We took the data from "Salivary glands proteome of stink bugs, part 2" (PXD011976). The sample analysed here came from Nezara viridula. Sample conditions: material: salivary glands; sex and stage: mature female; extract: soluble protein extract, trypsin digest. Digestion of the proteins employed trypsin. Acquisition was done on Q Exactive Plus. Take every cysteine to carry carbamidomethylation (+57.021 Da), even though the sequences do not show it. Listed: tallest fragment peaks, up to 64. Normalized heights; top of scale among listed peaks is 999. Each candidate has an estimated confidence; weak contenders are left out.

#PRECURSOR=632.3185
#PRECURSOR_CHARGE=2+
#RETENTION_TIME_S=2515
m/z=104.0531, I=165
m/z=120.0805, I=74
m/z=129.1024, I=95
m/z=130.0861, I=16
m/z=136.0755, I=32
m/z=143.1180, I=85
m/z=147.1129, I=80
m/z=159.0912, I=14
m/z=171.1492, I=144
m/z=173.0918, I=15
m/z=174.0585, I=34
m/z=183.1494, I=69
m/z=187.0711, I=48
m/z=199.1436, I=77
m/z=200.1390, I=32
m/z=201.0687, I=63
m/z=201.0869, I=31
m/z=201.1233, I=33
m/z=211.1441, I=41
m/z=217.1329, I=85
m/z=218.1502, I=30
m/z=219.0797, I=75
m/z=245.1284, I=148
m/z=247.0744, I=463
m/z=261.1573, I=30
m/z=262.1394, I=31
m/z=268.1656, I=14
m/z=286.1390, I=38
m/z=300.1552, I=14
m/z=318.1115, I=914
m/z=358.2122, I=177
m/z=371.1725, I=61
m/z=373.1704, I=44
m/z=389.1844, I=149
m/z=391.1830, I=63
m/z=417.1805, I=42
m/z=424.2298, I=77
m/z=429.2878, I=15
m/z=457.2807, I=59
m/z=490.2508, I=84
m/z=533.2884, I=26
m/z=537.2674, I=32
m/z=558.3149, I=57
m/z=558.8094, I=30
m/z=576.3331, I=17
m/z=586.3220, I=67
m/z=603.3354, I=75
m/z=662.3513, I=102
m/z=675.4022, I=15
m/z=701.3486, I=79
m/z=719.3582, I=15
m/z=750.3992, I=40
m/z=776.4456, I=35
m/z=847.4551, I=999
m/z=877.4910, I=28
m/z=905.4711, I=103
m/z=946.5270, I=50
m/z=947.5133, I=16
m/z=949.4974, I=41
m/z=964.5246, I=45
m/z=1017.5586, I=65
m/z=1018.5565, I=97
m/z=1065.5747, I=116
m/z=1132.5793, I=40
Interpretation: MDAVPFLVEDK (confidence 99%)
Molecular formula: C57H90N12O18S
Calculated monoisotopic mass: 1262.6217 Da
Error: +0.6 ppm
Cleavages seen: 10 of 10
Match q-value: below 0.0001
Source protein: alpha-glucosidase (NEZAVI_LOCUS11507, A0A9P0MRX4)
Protein positions: 229-239
Protein's organism: Nezara viridula
Explained peaks: 104.0531 [Imm-M], 120.0805 [Imm-F], 129.1024 [y(1)-H2O], 130.0861 [y(1)-NH3], 147.1129 [y(1)], 187.0711 [internal DA], 219.0797 [a(2)], 247.0744 [b(2)], 261.1573 [internal FL], 262.1394 [y(2)], 268.1656 [internal AVP], 286.1390 [internal DAV], 318.1115 [b(3)], 373.1704 [y(3)-H2O], 389.1844 [a(4)], 391.1830 [y(3)], 417.1805 [b(4)], 424.2298 [y(7)^2], 457.2807 [internal VPFL], 490.2508 [y(4)], 586.3220 [internal PFLVE], 603.3354 [y(5)], 701.3486 [internal PFLVED], 750.3992 [y(6)], 847.4551 [y(7)], 946.5270 [y(8)], 1017.5586 [y(9)], 1132.5793 [y(10)]
Another precursor seems to contribute: FPLGSVPAFEAK [z=2] - 218.1502 [y(2)], 245.1284 [b(2)], 358.2122 [b(3)], 662.3513 [y(6)], 905.4711 [y(9)], 1018.5565 [y(10)]